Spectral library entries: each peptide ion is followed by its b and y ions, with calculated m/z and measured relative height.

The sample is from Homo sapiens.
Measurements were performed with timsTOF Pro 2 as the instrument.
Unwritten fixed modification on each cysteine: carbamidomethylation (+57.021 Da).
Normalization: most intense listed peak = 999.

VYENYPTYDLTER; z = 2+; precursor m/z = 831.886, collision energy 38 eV
[263.139, 266] [b2+]
[392.182, 454] [b3+]
[405.209, 149] [y3+]
[506.225, 539] [b4+]
[518.293, 305] [y4+]
[633.320, 214] [y5+]
[669.288, 221] [b5+]
[766.341, 428] [b6+]
[796.384, 65] [y6+]
[897.431, 324] [y7+]
[994.484, 999] [y8+]
[1157.547, 182] [y9+]
[1271.590, 279] [y10+]
[1400.633, 78] [y11+]

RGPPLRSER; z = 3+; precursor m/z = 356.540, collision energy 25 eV
[274.151, 429] [y4++]
[304.162, 681] [y2+]
[311.183, 407] [b3+]
[379.219, 407] [y6++]
[391.194, 444] [y3+]
[408.235, 155] [b4+]
[427.746, 215] [y7++]
[447.251, 326] [b8++]
[456.257, 999] [y8++]
[521.319, 333] [b5+]
[757.432, 155] [y6+]
[764.453, 459] [b7+]

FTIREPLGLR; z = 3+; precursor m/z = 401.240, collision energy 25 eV
[288.203, 105] [y2+]
[420.756, 526] [y7++]
[477.298, 359] [y8++]
[527.822, 999] [y9++]
[555.361, 96] [y5+]
[647.351, 219] [b5+]
[684.404, 298] [y6+]

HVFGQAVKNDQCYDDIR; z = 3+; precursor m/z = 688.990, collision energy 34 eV
[237.135, 500] [b2+]
[288.203, 999] [y2+]
[384.203, 359] [b3+]
[403.230, 647] [y3+]
[441.224, 64] [b4+]
[485.208, 179] [y7++]
[491.267, 359] [b9++]
[518.257, 307] [y4+]
[548.780, 346] [b10++]
[569.283, 64] [b5+]
[599.743, 307] [y9++]
[612.810, 199] [b11++]
[640.320, 365] [b6+]
[663.791, 230] [y10++]
[681.320, 135] [y5+]
[692.825, 365] [b12++]
[713.325, 179] [y11++]
[739.389, 288] [b7+]
[748.844, 166] [y12++]
[812.873, 346] [y13++]
[841.351, 282] [y6+]
[841.384, 295] [y14++]
[867.484, 384] [b8+]
[889.384, 243] [b15++]
[914.918, 397] [y15++]
[964.452, 333] [y16++]
[969.409, 173] [y7+]
[1084.436, 230] [y8+]
[1096.553, 275] [b10+]
[1198.479, 320] [y9+]
[1326.574, 346] [y10+]
[1425.643, 243] [y11+]
[1496.680, 147] [y12+]

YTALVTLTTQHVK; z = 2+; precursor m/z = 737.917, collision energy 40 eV
[265.118, 305] [b2+]
[336.155, 599] [b3+]
[383.240, 61] [y3+]
[449.239, 411] [b4+]
[511.299, 239] [y4+]
[548.308, 133] [b5+]
[612.346, 416] [y5+]
[649.356, 244] [b6+]
[713.394, 377] [y6+]
[826.478, 128] [y7+]
[927.526, 999] [y8+]
[1026.594, 549] [y9+]
[1092.594, 61] [b10+]
[1139.678, 544] [y10+]
[1210.715, 128] [y11+]
[1311.763, 72] [y12+]

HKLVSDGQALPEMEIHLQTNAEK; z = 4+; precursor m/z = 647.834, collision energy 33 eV
[266.161, 999] [b2+]
[276.155, 272] [y2+]
[340.690, 526] [b6++]
[347.193, 754] [y3+]
[379.245, 421] [b3+]
[433.230, 517] [b8++]
[470.746, 447] [y8++]
[478.314, 184] [b4+]
[527.288, 412] [y9++]
[562.283, 561] [y5+]
[565.346, 517] [b5+]
[591.809, 614] [y10++]
[657.330, 412] [y11++]
[680.373, 228] [b6+]
[690.342, 403] [y6+]
[721.851, 552] [y12++]
[737.394, 412] [b7+]
[770.377, 587] [y13++]
[803.426, 622] [y7+]
[826.919, 561] [y14++]
[865.453, 517] [b8+]
[936.490, 342] [b9+]
[940.485, 403] [y8+]
[1049.574, 219] [b10+]
[1053.569, 324] [y9+]
[1182.611, 859] [y10+]
[1442.694, 745] [y12+]

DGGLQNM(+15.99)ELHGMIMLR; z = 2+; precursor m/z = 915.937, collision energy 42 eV
[230.077, 282] [b3+]
[288.203, 131] [y2+]
[419.243, 535] [y3+]
[532.328, 141] [y4+]
[585.263, 525] [b6+]
[663.368, 313] [y5+]
[720.390, 444] [y6+]
[857.448, 414] [y7+]
[861.341, 101] [b8+]
[970.532, 999] [y8+]
[974.425, 232] [b9+]
[1099.575, 121] [y9+]
[1111.484, 121] [b10+]
[1168.505, 111] [b11+]
[1246.610, 383] [y10+]
[1360.653, 222] [y11+]

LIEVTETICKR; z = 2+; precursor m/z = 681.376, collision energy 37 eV
[227.175, 389] [b2+]
[303.214, 430] [y2+]
[356.218, 999] [b3+]
[455.286, 160] [b4+]
[463.245, 389] [y3+]
[556.334, 319] [b5+]
[576.329, 652] [y4+]
[677.376, 555] [y5+]
[685.377, 333] [b6+]
[786.424, 194] [b7+]
[806.419, 791] [y6+]
[907.467, 402] [y7+]
[1006.535, 715] [y8+]
[1135.578, 513] [y9+]
[1248.662, 402] [y10+]

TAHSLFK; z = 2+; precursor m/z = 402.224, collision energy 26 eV
[294.181, 841] [y2+]
[310.151, 999] [b3+]
[397.183, 701] [b4+]
[407.265, 876] [y3+]
[494.297, 771] [y4+]
[631.356, 859] [y5+]